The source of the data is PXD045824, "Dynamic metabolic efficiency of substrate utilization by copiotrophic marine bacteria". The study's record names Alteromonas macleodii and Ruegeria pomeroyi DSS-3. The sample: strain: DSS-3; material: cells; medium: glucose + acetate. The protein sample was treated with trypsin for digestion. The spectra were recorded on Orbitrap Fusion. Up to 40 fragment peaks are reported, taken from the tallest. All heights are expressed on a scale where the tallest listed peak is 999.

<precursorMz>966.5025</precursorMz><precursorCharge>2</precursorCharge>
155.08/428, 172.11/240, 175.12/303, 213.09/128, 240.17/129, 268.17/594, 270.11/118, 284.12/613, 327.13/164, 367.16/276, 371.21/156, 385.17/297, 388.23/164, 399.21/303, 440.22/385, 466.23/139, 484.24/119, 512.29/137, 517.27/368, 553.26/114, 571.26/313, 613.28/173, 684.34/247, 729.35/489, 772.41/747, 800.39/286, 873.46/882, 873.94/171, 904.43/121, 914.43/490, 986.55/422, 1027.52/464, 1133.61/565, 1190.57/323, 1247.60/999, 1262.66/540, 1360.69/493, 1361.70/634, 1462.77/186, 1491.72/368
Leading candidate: VSPGETVEFITPAGGAMLR (90%)
Modifications: none
Formula: C85H138N22O27S
Precursor error: +4.2 ppm
Explained intensity: 35%
Bond coverage: 7 of 18
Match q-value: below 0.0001
Residues whose order the peaks leave open: V1-E5, T6-V7, P12-L18
Peaks accounted for: 175.12 -> y1; 772.41 -> y8; 873.46 -> y9; 986.55 -> y10; 1133.61 -> y11; 1262.66 -> y12; 1462.77 -> y14; 553.26 -> b6-H2O; 284.12 -> internal PGE; 385.17 -> internal PGET; 484.24 -> internal PGETV; 613.28 -> internal PGETVE
Another precursor seems to contribute: GDPGLMLGYLNAPDEAAAR (2+, m/z 965.97): 270.11 -> b3; 327.13 -> b4; 388.23 -> y4; 440.22 -> b5; 517.27 -> y5; 571.26 -> b6; 684.34 -> b7; 729.35 -> y7; 800.39 -> y8; 904.43 -> b9; 914.43 -> y9; 1027.52 -> y10; 1190.57 -> y11; 1247.60 -> y12; 1360.69 -> y13; 1491.72 -> y14